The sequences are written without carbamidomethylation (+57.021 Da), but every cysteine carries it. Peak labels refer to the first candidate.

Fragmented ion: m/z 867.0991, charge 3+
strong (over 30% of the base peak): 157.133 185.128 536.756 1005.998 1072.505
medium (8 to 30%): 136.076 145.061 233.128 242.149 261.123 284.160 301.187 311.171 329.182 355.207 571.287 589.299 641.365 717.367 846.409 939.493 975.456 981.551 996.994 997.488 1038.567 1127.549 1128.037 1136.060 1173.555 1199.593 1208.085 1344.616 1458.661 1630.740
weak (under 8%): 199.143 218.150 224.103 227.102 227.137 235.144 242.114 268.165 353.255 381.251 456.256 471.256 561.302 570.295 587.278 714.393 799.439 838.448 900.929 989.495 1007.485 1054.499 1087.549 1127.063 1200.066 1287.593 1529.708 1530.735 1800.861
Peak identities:
- 136.076: imm Y
- 145.061: int(GS)
- 157.133: a2
- 185.128: b2
- 218.150: y2
- 224.103: int(GSP-H2O)
- 227.102: int(PE)
- 233.128: int(PY-CO)
- 242.114: int(GSP)
- 242.149: b3
- 261.123: int(PY)
- 268.165: int(PLG)
- 301.187: a4
- 311.171: b4-H2O
- 329.182: b4
- 355.207: y3
- 381.251: int(PLGL)
- 456.256: y4
- 471.256: int(PYPL)
- 536.756: y9^2
- 561.302: a6
- 570.295: y5
- 571.287: b6-H2O
- 587.278: y10^2
- 589.299: b6
- 641.365: int(PYPLGL)
- 717.367: y6
- 799.439: b8
- 838.448: b9-H2O
- 846.409: y7
- 900.929: y17^2
- 975.456: y8
- 996.994: y19-H2O^2
- 997.488: y19-NH3^2
- 1005.998: y19^2
- 1054.499: y9-H2O
- 1072.505: y9
- 1127.063: y21-H2O^2
- 1127.549: y21-NH3^2
- 1136.060: y21^2
- 1173.555: y10
- 1208.085: y23^2
- 1287.593: y11
- 1344.616: y12
- 1458.661: y13
- 1529.708: y14
- 1630.740: y15
- 1800.861: y17
Possible identities:
- ALGSPYPLGLTANGNTPEEFNTHAK [very strong, 99%]
Modifications: none
Formula: C115H175N31O38
Theoretical neutral mass: 2598.2714 Da
Precursor error: +1.6 ppm
Intensity explained: 86%
Cleavages seen: 19 of 24
From protein: Glycerophosphoryl diester phosphodiesterase (RL2217, Q1MH58)
Precursor neutral mass: 2598.275 Da

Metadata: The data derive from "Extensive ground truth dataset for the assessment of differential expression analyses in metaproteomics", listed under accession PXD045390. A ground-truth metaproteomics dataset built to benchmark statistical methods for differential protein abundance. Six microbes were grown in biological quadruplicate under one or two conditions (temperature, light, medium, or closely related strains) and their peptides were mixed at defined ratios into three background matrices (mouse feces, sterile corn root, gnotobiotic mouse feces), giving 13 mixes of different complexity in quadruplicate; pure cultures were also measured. Cleavage enzyme: trypsin. Fragmentation was carried out by HCD, with Orbitrap Exploris 480 as the instrument.